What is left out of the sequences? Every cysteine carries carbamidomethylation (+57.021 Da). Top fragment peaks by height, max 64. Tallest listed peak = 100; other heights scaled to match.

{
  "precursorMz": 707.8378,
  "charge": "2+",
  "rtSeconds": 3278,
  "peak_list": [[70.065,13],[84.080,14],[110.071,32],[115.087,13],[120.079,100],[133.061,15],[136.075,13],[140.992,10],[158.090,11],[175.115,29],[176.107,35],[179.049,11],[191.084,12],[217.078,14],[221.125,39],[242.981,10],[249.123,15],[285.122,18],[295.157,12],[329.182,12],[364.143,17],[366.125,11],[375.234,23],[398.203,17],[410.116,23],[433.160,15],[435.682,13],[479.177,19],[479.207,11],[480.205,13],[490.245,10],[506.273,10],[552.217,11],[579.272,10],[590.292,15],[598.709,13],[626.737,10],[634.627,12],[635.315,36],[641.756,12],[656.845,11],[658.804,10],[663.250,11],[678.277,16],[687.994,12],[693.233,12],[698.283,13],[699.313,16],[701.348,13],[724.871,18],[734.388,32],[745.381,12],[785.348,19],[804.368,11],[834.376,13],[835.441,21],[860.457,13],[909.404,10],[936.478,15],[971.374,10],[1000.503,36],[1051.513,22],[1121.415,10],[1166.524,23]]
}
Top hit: FTDDTTVEMSLR
Estimated confidence: fairly high, 90%
PTMs: none
Formula: C59H95N15O23S
Calculated monoisotopic mass: 1413.6446 Da
Error: +11.6 ppm
Backbone bonds with an ion: 8 of 11
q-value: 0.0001
Source protein: ABC transporter substrate-binding protein (oppA, I3R5P9)
Residues whose order the peaks leave open: F1-T2, S10-R12
Fragment ions:
- 120.079: Imm-F
- 158.090: y_1-17
- 221.125: a_2
- 249.123: b_2
- 364.143: b_3
- 375.234: y_3
- 479.177: b_4
- 506.273: y_4
- 635.315: y_5
- 663.250: b_6-18
- 699.313: prec-17^2
- 734.388: y_6
- 835.441: y_7
- 936.478: y_8
- 1051.513: y_9
- 1166.524: y_10

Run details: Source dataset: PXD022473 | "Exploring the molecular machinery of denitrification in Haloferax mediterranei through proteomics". Sample source (organism): Haloferax mediterranei ATCC 33500. Recorded for this sample: strain: R-4 (ATCC 33500); material: membrane fraction (detergent micelles); genotype: wild type; treatment: anaerobic with 50 mM nitrate (denitrifying); time: 6 days anaerobic incubation; medium: 20% salt water with 0.5% yeast extract; extract: Triton X-100 solubilised membrane proteins; method: reversed-phase peptide LC, positive ESI QTOF, Auto MS/MS. Protease: trypsin. Peptides were fragmented with CID.